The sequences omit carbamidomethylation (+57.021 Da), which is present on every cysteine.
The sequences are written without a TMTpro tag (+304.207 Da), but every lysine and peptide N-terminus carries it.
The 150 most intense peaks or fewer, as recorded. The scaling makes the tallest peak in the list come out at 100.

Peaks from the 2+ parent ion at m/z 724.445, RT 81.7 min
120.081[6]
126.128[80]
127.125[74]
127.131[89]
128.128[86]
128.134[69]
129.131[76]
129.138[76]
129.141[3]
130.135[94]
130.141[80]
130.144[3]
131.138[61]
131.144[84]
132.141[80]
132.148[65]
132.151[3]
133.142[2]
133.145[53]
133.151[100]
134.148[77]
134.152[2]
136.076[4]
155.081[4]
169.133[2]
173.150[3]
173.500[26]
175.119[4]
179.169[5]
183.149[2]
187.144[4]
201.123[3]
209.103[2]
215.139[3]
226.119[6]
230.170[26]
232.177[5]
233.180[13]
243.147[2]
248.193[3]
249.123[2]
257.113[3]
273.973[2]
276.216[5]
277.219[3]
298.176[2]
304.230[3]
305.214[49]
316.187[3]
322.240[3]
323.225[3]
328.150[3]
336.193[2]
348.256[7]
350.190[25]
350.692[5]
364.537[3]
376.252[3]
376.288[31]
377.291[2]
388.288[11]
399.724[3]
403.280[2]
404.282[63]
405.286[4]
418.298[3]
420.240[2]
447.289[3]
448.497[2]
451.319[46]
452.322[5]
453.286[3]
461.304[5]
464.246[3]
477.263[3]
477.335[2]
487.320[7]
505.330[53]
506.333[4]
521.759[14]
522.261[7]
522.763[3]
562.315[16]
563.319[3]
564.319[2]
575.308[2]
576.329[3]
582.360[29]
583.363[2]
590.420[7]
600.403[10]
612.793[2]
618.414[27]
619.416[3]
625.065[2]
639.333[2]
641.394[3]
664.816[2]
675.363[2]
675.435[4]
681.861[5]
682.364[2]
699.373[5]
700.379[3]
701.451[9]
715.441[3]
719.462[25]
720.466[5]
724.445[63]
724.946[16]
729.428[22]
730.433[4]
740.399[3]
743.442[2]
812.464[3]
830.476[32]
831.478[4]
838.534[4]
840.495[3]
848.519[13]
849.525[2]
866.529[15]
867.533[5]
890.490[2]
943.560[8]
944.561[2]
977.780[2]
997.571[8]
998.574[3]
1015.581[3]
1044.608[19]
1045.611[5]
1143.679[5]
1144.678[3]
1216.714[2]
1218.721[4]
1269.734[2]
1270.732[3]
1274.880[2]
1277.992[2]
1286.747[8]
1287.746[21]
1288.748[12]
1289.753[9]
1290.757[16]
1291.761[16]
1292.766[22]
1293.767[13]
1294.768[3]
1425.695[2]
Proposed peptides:
#1 VTITFMK [very strong, 99%]
Chemical formula: C55[13C]14H116N10[15N]4O16S
Calculated mass: 1446.8766 Da
Share of listed intensity explained: 80%
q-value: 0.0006
Annotated peaks: imm. F 120.08, reporter 126.13, reporter 127.13, reporter 127.13, reporter 128.13, reporter 128.13, reporter 129.13, reporter 129.14, reporter 129.14, reporter 130.14, reporter 130.14, reporter 130.14, reporter 131.14, reporter 131.14, reporter 132.14, reporter 132.15, reporter 132.15, reporter 133.14, reporter 133.15, reporter 133.15, reporter 134.15, reporter 134.15, internal-TI-CO 187.14, internal-TI 215.14, internal-TF 249.12, internal-TIT-H2O 298.18, whole tag 305.21, internal-TIT 316.19, a1 376.29, a1+i 377.29, b1 404.28, b1+i 405.29, y1 451.32, y1+i 452.32, a2 477.34, b2-H2O 487.32, b2 505.33, b2+i 506.33, y2 582.36, y2+i 583.36, a3 590.42, b3-H2O 600.40, b3 618.41, b3+i 619.42, b4-H2O 701.45, parent-H2O^2 715.44, b4 719.46, b4+i 720.47, parent^2 724.45, parent^2+i 724.95, y3 729.43, y3+i 730.43, y4-H2O 812.46, y4 830.48, y4+i 831.48, a5 838.53, b5-H2O 848.52, b5-H2O+i 849.53, b5 866.53, b5+i 867.53, y5 943.56, y5+i 944.56, b6 997.57, b6+i 998.57, y6 1044.61, y6+i 1045.61

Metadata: Species sampled: Rattus norvegicus. Conditions of this sample: material: whole brain. Digestion: trypsin. The fragmentation method was HCD, and the measurements were made on Orbitrap Fusion.